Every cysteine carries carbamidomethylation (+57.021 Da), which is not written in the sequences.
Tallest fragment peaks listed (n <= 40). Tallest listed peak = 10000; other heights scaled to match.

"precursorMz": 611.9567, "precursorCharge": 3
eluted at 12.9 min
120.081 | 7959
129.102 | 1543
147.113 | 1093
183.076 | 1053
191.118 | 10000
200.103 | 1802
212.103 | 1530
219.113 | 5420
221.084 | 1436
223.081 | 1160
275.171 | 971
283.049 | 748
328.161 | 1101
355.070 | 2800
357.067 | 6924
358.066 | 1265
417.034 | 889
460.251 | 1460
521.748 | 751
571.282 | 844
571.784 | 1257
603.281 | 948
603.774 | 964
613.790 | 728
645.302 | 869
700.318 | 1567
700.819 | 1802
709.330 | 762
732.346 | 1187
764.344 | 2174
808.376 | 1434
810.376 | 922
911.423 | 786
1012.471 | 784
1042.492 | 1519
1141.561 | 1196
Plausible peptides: {"AFAQQM(+15.99)VTDHTQANQK": "90%"}
Molecular formula: C76H120N24O27S
Precursor mass error: +0.4 ppm
Matched intensity: 61%
Backbone bonds with an ion: 6 of 15
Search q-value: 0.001
Residues whose order the peaks leave open: A1-F2, A3-M6, T8-Q12, A13-N14
Ions assigned:
  120.081 F immonium
  129.102 y1-H2O
  147.113 y1
  191.118 a2
  200.103 int AQ
  219.113 b2
  275.171 y2
  328.161 int AQQ
  460.251 y4
  521.748 y9++
  571.282 y10++
  700.318 y12-NH3++
  700.819 y12-NH3++ isotope
  764.344 y13-NH3++
  808.376 y14++
  1042.492 y9
  1141.561 y10

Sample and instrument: Experimental condition: material: biological traces on historical clothing; extract: SDS-PAGE single band, trypsin digest. Protease used: trypsin. Instrument: Orbitrap Astral.